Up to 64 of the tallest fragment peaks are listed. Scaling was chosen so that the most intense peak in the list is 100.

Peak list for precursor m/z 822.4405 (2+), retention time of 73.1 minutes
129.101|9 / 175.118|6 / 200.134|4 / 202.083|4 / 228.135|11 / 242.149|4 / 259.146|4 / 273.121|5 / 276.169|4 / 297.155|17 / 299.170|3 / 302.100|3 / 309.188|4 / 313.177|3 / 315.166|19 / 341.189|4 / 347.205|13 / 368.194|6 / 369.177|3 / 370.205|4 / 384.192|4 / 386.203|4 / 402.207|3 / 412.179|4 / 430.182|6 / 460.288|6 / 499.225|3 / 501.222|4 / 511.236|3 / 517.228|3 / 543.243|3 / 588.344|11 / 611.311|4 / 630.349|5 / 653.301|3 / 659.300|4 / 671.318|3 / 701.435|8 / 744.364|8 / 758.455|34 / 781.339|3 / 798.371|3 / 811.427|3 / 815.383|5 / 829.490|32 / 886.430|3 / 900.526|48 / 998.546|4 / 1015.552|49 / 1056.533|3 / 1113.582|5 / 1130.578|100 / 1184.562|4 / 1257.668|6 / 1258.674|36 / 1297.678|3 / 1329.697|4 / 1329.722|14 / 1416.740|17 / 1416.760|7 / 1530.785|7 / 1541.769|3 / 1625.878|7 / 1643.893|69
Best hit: INSAKDDAAGLQIATR, 99%
Modified residues: none; Chemical formula: C68H118N22O25; Theoretical neutral mass: 1642.8638 Da; Precursor mass error: +1.6 ppm; Share of listed intensity explained: 72%; Backbone bonds with an ion: 15 of 15; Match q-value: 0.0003
Labelled peaks:
175.118: y1
202.083: NS internal
228.135: b2
242.149: LQ internal
273.121: NSA internal
276.169: y2
297.155: b3-18
299.170: GLQ internal
302.100: DDA internal
315.166: b3
347.205: y3
368.194: b4-18
369.177: b4-17
386.203: b4
460.288: y4
588.344: y5
611.311: b6-18
701.435: y6
744.364: b7
758.455: y7
798.371: b8-17
815.383: b8
829.490: y8
886.430: b9
900.526: y9
1015.552: y10
1056.533: b11
1130.578: y11
1258.674: y12
1297.678: b13
1329.722: y13
1416.740: y14
1530.785: y15

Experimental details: Native proteomes of marine sediment microbial communities from sites along a latitudinal temperature gradient were analysed by shotgun proteomics. The study asks whether enzyme thermal adaptation to habitat temperature (mean annual temperature and variability) explains microbiome thermal plasticity. Sample conditions: organism: marine sediment microbial community; material: marine sediment proteome. Enzyme used for proteolysis: trypsin. Measurements were performed with TripleTOF 5600 as the instrument.